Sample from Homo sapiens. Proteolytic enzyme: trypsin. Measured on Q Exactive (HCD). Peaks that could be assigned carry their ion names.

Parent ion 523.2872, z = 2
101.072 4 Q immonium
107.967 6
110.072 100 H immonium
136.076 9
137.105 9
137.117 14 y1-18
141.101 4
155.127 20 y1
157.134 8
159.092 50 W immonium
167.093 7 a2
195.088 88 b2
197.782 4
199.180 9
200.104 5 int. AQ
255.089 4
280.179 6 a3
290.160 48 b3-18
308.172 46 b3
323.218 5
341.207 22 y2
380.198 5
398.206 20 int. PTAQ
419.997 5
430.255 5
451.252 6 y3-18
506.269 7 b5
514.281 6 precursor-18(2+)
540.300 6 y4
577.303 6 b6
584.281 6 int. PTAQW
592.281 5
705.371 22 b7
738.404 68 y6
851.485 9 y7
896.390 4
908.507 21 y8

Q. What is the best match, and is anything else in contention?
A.
1) HGIPTAQWK[+8.0142], 99%

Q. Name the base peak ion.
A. The signal at m/z 110.072 is annotated H immonium: the immonium ion of histidine.

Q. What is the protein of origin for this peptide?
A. Trifunctional purine biosynthetic protein adenosine-3 (GART, P22102), residues 117 to 125.

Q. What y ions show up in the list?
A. y1, y2, y4, y6, y7 and y8.